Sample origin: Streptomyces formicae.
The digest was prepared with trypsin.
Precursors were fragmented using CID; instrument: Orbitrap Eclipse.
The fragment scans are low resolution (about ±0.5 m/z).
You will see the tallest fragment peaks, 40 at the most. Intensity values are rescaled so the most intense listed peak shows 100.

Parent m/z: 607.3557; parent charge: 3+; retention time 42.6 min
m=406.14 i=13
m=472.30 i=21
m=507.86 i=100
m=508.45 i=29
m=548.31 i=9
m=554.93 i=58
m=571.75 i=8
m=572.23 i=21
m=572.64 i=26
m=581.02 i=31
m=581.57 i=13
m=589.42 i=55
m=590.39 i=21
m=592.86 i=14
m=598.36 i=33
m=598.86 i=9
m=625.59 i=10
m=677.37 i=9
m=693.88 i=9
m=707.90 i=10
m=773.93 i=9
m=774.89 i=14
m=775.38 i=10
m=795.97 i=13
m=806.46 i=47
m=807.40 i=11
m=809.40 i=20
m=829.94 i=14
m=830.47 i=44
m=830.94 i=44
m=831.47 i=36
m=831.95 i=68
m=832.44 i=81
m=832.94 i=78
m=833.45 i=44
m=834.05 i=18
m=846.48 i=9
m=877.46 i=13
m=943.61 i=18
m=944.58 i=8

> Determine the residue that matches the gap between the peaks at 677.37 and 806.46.
Difference 129.09, in line with glutamate (E) (residue mass 129.04).

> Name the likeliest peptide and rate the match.
(tmtpro)-TAEAEAPAAK(tmtpro)PR
ID confidence: 99%
Could also be: none found

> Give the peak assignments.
[(406.14, "b1"), (472.30, "y6^2 or y11^3"), (507.86, "y7^2"), (572.64, "y8^2"), (677.37, "b4"), (707.90, "y11^2"), (774.89, "b10^2"), (806.46, "b5"), (807.40, "b5 iso1"), (846.48, "y5"), (877.46, "b6"), (943.61, "y6"), (944.58, "y6 iso1")]

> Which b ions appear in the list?
b1, b4, b5, b6 and b10.